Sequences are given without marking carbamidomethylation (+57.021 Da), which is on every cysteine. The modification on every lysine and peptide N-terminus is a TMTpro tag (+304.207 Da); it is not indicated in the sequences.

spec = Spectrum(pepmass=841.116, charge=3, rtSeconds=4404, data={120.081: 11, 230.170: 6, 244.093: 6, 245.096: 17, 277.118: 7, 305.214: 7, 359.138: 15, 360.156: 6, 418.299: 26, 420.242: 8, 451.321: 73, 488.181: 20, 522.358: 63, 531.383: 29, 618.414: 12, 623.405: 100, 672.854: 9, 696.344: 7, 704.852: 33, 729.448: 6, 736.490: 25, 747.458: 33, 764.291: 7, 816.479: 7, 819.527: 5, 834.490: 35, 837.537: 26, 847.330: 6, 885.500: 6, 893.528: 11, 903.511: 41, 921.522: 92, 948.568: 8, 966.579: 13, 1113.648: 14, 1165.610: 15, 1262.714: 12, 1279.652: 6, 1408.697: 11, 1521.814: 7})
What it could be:
- LISESSPM[Oxidation]NEFETLTAK (prob. 99%)
Molecular formula: C98[13C]14H183N21[15N]4O37S
Observed mass: 2520.326 Da
Order not shown by the fragments: P7-M8
Peak annotations: 120.081 [immonium F], 244.093 [internal-NE], 245.096 [internal-PM[Oxidation]], 277.118 [internal-EF], 305.214 [whole tag], 359.138 [internal-PM[Oxidation]N], 418.299 [b1], 451.321 [y1], 488.181 [internal-PM[Oxidation]NE], 522.358 [y2], 531.383 [b2], 618.414 [b3], 623.405 [y3], 729.448 [b4-H2O], 736.490 [y4], 747.458 [b4], 764.291 [internal-PM[Oxidation]NEFE], 816.479 [b5-H2O], 819.527 [y5-H2O], 834.490 [b5], 837.537 [y5], 893.528 [a6], 903.511 [b6-H2O], 921.522 [b6], 948.568 [y6-H2O], 966.579 [y6], 1113.648 [y7], 1165.610 [b8], 1279.652 [b9], 1408.697 [b10]

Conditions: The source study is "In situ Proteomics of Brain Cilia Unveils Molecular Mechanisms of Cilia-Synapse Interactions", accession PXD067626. Material from Mus musculus was analysed. Sample conditions: extract: streptavidin-enriched biotinylated proteins; fraction: fraction 6. The digesting enzyme was trypsin. Fragmentation method: HCD.